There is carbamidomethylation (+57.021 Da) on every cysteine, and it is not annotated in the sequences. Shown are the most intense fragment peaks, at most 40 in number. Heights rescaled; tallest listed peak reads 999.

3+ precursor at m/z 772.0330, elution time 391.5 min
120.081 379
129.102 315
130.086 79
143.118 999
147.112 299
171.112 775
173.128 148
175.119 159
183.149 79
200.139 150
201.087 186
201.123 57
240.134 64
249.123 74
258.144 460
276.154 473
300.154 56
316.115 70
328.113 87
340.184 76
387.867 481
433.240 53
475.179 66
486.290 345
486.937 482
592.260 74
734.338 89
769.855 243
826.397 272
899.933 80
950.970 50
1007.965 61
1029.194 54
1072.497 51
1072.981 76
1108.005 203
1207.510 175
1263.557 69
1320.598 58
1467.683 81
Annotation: 143.118 [a2], 171.112 [b2], 276.154 [y2], 258.144 [y2-18], 120.081 [imm(F)], 129.102 [y1-18], 147.112 [y1], 826.397 [y14^2], 769.855 [y13^2], 1108.005 [y19^2], 201.087 [int(AE)], 1207.510 [y10], 734.338 [y12^2], 1467.683 [y12], 899.933 [y15^2], 130.086 [y1-17], 249.123 [int(TF)], 592.260 [y5], 316.115 [int(AED)], 1007.965 [y17^2], 1320.598 [y11], 300.154 [b3], 433.240 [int(TFLA)], 1072.497 [y18^2]
Proposed peptides:
1) VAEDTFLAFITNREDNSDEK, confident
Modifications: none
Elemental formula: C99H152N26O38
Theoretical neutral mass: 2313.0761 Da
Error: +0.5 ppm
Matched intensity: 70%
Bonds covered: 12 of 19
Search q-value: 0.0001
Stretches of unproven order: D4-T5, T11-D15, N16-D18

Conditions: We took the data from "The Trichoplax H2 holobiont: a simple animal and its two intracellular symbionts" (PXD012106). This one is from Trichoplax sp. H2. Experimental condition: material: whole animals. The digesting enzyme was trypsin. Data were collected with HCD fragmentation on Q Exactive.